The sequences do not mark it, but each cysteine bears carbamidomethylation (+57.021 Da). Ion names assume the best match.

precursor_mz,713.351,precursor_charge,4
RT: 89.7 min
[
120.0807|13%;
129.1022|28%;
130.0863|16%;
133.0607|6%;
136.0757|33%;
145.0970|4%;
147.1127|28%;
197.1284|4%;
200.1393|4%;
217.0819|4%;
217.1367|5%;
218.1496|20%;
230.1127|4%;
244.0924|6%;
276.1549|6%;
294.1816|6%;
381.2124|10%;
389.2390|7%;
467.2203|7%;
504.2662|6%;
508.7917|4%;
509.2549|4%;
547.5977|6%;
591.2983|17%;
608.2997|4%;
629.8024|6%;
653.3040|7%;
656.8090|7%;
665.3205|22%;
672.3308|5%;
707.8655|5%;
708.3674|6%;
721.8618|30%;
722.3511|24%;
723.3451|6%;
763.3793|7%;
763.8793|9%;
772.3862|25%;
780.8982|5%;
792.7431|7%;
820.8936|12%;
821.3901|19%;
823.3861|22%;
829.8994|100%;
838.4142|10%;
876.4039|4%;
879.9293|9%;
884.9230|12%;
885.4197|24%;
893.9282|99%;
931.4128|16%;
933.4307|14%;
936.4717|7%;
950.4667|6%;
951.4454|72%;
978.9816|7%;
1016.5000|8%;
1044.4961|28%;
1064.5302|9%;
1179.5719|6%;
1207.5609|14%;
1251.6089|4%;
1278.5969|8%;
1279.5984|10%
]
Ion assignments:
147.1127  y1+
276.1549  y2+
389.2390  y3+
504.2662  y4+
591.2983  y5+
823.3861  y7+
951.4454  y9+
1064.5302  y10+
629.8024  b10++
665.3205  b11++
721.8618  b12++
772.3862  b13++
829.8994  b14++
893.9282  b15++
950.4667  b16++
978.9816  b17++
821.3901  b22+++
129.1022  y1-H2O+
130.0863  y1-NH3+
933.4307  y9-H2O+
467.2203  y9-H2O++
656.8090  b11-NH3++
763.3793  b13-H2O++
763.8793  b13-NH3++
820.8936  b14-H2O++
884.9230  b15-H2O++
885.4197  b15-NH3++
1279.5984  b23-NH3++
217.0819  internal TD
230.1127  internal GAT
244.0924  internal NE
ID: QLSDRRNECVALTDQIGATMSDLEK - 99%
Formula: C115H196N36O44S2
Calculated mass: 2849.3648 Da
Bonds covered: 14 of 24
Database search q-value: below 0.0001
Order not shown by the fragments: Q1-V10, T19-M20

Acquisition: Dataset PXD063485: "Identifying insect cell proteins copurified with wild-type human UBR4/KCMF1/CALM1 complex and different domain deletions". Sample species: Trichoplusia ni. Peptides were generated by digestion with trypsin. The instrument in this experiment was Orbitrap Exploris 480; ions were fragmented by HCD.